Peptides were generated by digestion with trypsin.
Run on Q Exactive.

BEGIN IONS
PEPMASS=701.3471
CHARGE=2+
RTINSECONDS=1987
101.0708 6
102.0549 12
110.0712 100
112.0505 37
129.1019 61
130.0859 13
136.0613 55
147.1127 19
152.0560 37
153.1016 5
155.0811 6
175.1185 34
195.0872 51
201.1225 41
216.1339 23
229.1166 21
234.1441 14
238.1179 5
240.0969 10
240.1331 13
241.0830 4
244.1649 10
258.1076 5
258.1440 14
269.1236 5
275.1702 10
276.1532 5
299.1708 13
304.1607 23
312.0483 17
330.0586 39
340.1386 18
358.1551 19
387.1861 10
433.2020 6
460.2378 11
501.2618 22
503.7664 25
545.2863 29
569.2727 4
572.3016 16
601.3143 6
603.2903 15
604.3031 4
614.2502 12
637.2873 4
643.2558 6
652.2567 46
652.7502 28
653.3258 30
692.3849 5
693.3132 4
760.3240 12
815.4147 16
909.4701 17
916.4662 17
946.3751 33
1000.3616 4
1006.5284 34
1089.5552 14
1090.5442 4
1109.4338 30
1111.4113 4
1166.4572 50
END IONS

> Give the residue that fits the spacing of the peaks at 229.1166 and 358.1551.
The residue matching the gap of 129.0385 is glutamate (E), residue mass 129.0426.

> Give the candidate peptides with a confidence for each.
1. DLEQTDKAPEQK	99%

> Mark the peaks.
101.0708 = immonium Q, 102.0549 = immonium E, 129.1019 = y_1-H2O, 130.0859 = y_1-NH3, 147.1127 = y_1, 201.1225 = a_2, 229.1166 = b_2, 258.1440 = y_2-NH3, 275.1702 = y_2, 358.1551 = b_3, 387.1861 = y_3-NH3, 501.2618 = y_4, 572.3016 = y_5, 815.4147 = y_7, 916.4662 = y_8

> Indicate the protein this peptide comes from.
Microtubule associated protein 1A (MAP1A, F6VXP6, Macaca mulatta), residues 1709 to 1720; number of other genes with the same peptide: 1.

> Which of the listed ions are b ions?
b2 and b3.